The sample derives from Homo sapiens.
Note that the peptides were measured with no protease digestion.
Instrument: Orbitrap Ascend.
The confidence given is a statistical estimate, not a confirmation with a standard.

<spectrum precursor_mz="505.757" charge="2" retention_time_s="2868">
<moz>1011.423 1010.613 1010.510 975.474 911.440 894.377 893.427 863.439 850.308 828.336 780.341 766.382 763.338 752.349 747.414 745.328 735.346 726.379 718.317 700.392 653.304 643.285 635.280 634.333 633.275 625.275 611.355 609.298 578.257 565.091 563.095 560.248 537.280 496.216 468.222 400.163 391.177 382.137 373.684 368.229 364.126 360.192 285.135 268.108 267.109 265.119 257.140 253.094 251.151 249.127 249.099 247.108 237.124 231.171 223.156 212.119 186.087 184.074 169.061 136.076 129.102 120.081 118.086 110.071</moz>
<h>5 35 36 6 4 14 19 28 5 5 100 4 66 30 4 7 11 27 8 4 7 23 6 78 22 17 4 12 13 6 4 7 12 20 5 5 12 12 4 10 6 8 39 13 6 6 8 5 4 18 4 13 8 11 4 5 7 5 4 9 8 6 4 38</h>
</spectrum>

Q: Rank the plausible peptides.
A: FHDGSVHIV
Probability: 99%

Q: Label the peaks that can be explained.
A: 110.071 = Imm-H; 118.086 = y1+; 120.081 = Imm-F; 231.171 = y2+; 257.140 = a2+; 285.135 = b2+; 368.229 = y3+; 400.163 = b3+; 611.355 = y6+; 625.275 = b6-H2O+; 643.285 = b6+; 726.379 = y7+; 752.349 = a7+; 780.341 = b7+; 863.439 = y8+; 893.427 = b8+; 1010.510 = precursor+
Likely interfering peptide: EHDPVGQMV (2+, m/z 506.23): 249.127 = y2+; 267.109 = b2+; 382.137 = b3+; 578.257 = b5+; 635.280 = b6+; 763.338 = b7+; 894.377 = b8+